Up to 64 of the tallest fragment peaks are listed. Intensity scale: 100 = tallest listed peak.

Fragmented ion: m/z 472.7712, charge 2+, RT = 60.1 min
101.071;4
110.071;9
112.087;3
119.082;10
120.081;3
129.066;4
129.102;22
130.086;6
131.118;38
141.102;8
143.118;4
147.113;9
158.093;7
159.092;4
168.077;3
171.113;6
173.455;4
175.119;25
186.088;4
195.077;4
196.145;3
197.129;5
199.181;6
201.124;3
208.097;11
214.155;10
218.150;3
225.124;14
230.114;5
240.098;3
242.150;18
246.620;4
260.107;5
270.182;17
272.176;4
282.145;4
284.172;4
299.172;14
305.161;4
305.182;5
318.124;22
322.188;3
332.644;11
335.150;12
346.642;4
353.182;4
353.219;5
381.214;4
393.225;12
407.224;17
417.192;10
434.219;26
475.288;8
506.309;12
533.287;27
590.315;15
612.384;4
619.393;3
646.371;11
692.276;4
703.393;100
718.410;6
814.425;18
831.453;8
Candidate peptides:
#1 LQGLVVC(cam)R | high
Modifications: carbamidomethylation on C7; Formula: C40H73N13O11S; Calculated monoisotopic mass: 943.5273 Da; Bond coverage: 7 of 7; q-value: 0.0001; Protein: DNA-directed RNA polymerase subunit beta (rpoB, Q8RHI6)
Annotated peaks: y1 = 175.119 | y2 = 335.150 | y3 = 434.219 | y4 = 533.287 | y5 = 646.371 | y6 = 703.393 | y7 = 831.453 | b2 = 242.150 | b3 = 299.172 | y1-NH3 = 158.093 | y2-NH3 = 318.124 | y3-NH3 = 417.192 | y7-NH3 = 814.425 | b2-NH3 = 225.124 | b3-NH3 = 282.145 | a2 = 214.155 | GL-CO internal = 143.118 | GL internal = 171.113 | QG internal = 186.088 | VC(cam) internal = 260.107 | GLV internal = 270.182 | immonium Q = 101.071 | immonium R-NH3 = 112.087

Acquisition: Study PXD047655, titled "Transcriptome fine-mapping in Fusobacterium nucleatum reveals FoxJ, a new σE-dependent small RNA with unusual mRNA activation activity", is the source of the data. The biological material was derived from Fusobacterium nucleatum subsp. nucleatum ATCC 23726. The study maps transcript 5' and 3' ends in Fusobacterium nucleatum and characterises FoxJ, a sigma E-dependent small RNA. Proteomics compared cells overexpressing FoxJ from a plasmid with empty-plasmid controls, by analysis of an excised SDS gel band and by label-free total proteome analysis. Conditions of this sample: strain: ATCC 23726; material: cells; genome: NZ_CP028109.1. Protein digestion was performed with trypsin. Run on Orbitrap Fusion, fragmented with HCD.